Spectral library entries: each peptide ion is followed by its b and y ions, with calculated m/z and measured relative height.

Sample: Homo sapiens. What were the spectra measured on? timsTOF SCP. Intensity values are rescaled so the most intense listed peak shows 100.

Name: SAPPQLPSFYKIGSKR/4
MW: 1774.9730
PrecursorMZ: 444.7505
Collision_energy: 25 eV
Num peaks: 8
344.727 100 y6 2+
447.267 56 y4
499.793 99 y8 2+
543.309 76 y9 2+
560.352 57 y5
591.835 89 y10 2+
688.446 30 y6
851.510 25 y7

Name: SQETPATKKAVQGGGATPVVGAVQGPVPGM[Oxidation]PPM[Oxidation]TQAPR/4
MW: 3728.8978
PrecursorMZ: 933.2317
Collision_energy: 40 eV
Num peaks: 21
272.172 35 y2
343.209 30 y3
345.140 26 b3
457.232 64 y8 2+
530.749 41 y9 2+
572.315 18 y5
607.786 100 y11 2+
614.278 27 b6
705.847 44 y13 2+
734.358 63 y14 2+
798.387 22 y15 2+
806.918 55 b17 2+
816.403 21 y7
847.921 28 y16 2+
904.979 54 b19 2+
913.456 33 y8
954.513 36 b20 2+
1018.542 16 b22 2+
1060.491 22 y9
1214.566 13 y11
1258.677 39 b27 2+

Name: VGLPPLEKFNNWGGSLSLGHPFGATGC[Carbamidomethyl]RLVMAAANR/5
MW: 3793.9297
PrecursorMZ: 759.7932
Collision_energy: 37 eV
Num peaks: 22
289.162 33 y2
360.199 72 y3
366.695 39 y7 2+
367.234 59 b4
431.236 34 y4
464.287 79 b5
502.273 65 y5
605.335 29 b11 2+
609.813 40 y11 2+
633.314 42 y6
706.413 31 b7
724.366 29 y14 2+
732.382 100 y7
755.396 71 b14 2+
797.901 58 y15 2+
845.466 28 y8
846.427 58 y16 2+
914.957 49 y17 2+
955.512 7 b18 2+
1043.525 43 y20 2+
1293.644 22 y25 2+
1596.817 6 b15

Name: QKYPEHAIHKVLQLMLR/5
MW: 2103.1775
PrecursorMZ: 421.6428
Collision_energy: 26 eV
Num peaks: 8
288.203 76 y2
419.243 100 y3
420.224 33 b3
517.277 46 b4
532.328 34 y4
646.320 14 b5
660.386 26 y5
872.539 30 y7

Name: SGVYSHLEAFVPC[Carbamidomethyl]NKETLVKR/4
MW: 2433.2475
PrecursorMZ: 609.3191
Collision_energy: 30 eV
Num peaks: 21
244.129 42 b3
402.282 50 y3
437.209 43 b8 2+
472.727 68 b9 2+
515.366 29 y4
574.316 46 y9 2+
616.414 29 y5
622.843 100 y10 2+
631.283 40 b6
672.377 35 y11 2+
744.367 17 b7
745.457 33 y6
781.430 33 y13 2+
873.410 9 b8
873.552 9 y7
902.493 49 y15 2+
987.595 28 y8
1066.528 7 b19 2+
1091.516 40 b10
1190.584 29 b11
1244.678 26 y10

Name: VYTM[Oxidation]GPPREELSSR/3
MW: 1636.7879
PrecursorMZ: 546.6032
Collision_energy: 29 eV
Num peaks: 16
262.151 8 y2
263.139 58 b2
364.187 34 b3
438.730 43 y7 2+
462.267 39 y4
487.257 49 y8 2+
511.222 46 b4
535.783 40 y9 2+
564.294 79 y10 2+
637.812 48 y11 2+
645.313 16 b11 2+
688.335 68 y12 2+
688.829 100 b12 2+
720.352 44 y6
769.867 61 y13 2+
918.450 49 b8

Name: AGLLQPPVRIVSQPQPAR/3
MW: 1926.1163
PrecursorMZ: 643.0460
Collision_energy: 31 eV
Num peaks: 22
242.150 12 b3
284.664 2 y5 2+
343.209 8 y3
355.234 27 b4
471.267 10 y4
483.293 20 b5
523.329 7 b10 2+
568.320 14 y5
572.864 12 b11 2+
576.336 6 y10 2+
580.345 5 b6
674.396 13 y12 2+
696.379 10 y6
722.923 100 y13 2+
783.411 16 y7
786.952 51 y14 2+
843.494 18 y15 2+
882.479 8 y8
900.036 8 y16 2+
928.547 6 y17 2+
995.563 6 y9
1144.720 8 b11

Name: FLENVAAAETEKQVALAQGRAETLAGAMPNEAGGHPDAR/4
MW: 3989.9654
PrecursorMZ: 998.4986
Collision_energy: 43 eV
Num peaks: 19
246.156 55 y2
261.160 100 b2
361.183 30 y3
455.212 85 y9 2+
458.236 61 y4
504.245 82 b4
560.760 62 y11 2+
595.295 69 y5
603.314 22 b5
626.280 67 y12 2+
652.316 23 y6
652.330 43 b12 2+
709.338 48 y7
716.359 85 b13 2+
780.375 56 y8
816.425 42 b8
1023.460 40 y10
1120.513 42 y11
1175.558 50 b11

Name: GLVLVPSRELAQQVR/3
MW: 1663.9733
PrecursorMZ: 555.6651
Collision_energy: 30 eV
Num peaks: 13
270.181 31 b3
383.265 18 b4
482.334 18 b5
568.345 11 b11 2+
592.331 100 y10 2+
601.342 26 y5
632.375 16 b12 2+
641.865 26 y11 2+
696.404 23 b13 2+
698.407 65 y12 2+
714.426 29 y6
747.941 38 y13 2+
843.468 19 y7

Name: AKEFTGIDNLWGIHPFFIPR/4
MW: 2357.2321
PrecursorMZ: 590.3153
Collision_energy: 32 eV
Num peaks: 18
272.172 42 y2
329.182 16 b3
385.256 27 y3
388.726 37 y6 2+
457.256 49 y7 2+
476.250 11 b4
532.324 30 y4
542.309 66 y9 2+
577.298 19 b5
634.320 12 b6
635.348 47 y10 2+
679.393 36 y5
691.890 46 y11 2+
747.404 10 b7
776.445 100 y6
862.430 19 b8
913.504 20 y7
1083.610 17 y9